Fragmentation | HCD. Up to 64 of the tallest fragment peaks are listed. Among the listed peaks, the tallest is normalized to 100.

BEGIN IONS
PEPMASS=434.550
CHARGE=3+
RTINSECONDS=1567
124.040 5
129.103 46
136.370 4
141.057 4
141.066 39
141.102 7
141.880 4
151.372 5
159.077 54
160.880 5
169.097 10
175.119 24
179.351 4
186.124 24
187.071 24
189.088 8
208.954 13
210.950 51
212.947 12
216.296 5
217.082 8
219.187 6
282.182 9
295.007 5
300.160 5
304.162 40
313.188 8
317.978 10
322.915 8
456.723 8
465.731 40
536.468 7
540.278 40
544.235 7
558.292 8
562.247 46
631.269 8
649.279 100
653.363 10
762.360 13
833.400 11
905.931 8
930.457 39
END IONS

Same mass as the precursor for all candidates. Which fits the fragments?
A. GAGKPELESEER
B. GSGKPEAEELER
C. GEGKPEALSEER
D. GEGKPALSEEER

Final answer: D, GEGKPALSEEER. The counts of b and y ions that match are 6 for A, 2 for B, 7 for C and 12 for D.

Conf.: 99%
What each peak is: 175.119 = y1 | 304.162 = y2 | 562.247 = y4 | 649.279 = y5 | 762.360 = y6 | 833.400 = y7 | 930.457 = y8 | 465.731 = y8^2 | 558.292 = y10^2 | 187.071 = b2 | 540.278 = b6 | 653.363 = b7 | 544.235 = y4-H2O | 631.269 = y5-H2O | 456.723 = y8-H2O^2 | 159.077 = a2 | 141.102 = internal-PA-CO | 169.097 = internal-PA | 186.124 = internal-GK | 189.088 = internal-SE-CO | 217.082 = internal-SE | 282.182 = internal-PAL